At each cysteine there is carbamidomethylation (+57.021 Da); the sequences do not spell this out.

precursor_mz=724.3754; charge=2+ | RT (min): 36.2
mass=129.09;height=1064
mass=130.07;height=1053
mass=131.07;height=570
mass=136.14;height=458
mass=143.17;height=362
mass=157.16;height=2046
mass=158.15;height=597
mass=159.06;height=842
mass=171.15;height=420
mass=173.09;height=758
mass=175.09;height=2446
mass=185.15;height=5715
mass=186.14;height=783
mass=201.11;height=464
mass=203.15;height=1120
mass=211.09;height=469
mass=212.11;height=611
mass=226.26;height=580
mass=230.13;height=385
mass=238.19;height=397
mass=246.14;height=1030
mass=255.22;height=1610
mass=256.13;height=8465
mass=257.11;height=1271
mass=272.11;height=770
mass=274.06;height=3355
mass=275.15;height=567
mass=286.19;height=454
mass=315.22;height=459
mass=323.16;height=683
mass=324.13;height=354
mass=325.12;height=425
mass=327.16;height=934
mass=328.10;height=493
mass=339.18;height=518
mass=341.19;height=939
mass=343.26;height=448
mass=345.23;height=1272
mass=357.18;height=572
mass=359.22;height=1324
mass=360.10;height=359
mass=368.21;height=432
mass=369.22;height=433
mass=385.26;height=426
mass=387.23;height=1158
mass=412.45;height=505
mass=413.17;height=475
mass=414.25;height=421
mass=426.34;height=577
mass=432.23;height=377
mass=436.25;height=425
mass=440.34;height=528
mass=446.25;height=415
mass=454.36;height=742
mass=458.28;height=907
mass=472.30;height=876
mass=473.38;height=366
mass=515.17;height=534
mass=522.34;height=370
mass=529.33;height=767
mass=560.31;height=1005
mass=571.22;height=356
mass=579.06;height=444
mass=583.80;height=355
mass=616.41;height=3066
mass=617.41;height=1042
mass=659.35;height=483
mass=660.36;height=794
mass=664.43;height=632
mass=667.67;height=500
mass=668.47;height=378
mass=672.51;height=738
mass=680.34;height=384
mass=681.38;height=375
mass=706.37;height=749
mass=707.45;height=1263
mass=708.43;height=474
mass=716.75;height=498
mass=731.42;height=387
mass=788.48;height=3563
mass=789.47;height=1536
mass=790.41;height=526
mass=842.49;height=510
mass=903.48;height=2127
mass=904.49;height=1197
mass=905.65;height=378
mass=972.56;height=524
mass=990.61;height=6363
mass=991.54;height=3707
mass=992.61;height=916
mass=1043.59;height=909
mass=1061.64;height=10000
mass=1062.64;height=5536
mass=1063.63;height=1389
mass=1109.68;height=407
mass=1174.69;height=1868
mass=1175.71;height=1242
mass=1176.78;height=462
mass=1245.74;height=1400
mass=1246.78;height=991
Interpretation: TTAIASDGDSALVAR (0.99)
Chemical formula: C59H102N18O24 | Monoisotopic mass: 1446.7314 Da | Error: +3.3 ppm | Share of listed intensity explained: 65% | Protein's organism: Trypanosoma brucei | Residues the ladder does not order: A11-L12, V13-R15
Fragment assignments:
345.23: y3 +VAR
529.33: y5 +AL
616.41: y6 +S
731.42: y7 +D
788.48: y8 +G
903.48: y9 +D
990.61: y10 +S
1061.64: y11 +A
1174.69: y12 +I
1245.74: y13 +A
203.15: b2 +TT
274.06: b3 +A
387.23: b4 +I
660.36: b7 +ASD
157.16: y1-H2O
327.16: y3-H2O
1043.59: y11-H2O
185.15: b2-H2O
256.13: b3-H2O
369.22: b4-H2O
359.22: a4
175.09: y1 or a2
246.14: y2 or a3
458.28: b5 or y4
617.41: y6 isotope
789.47: y8 isotope
904.49: y9 isotope
991.54: y10 isotope
1062.64: y11 isotope
1175.71: y12 isotope
1246.78: y13 isotope

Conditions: Species sampled: Trypanosoma brucei. The sample: strain: procyclic form 29-13; material: mitochondrial extract; extract: streptavidin pulldown of biotinylated proteins; genotype: RESC8-TurboID, RESC14 RNAi. Digestion was done with trypsin. Measured on Orbitrap Fusion Lumos (HCD). The fragment scans are low resolution (about ±0.5 m/z).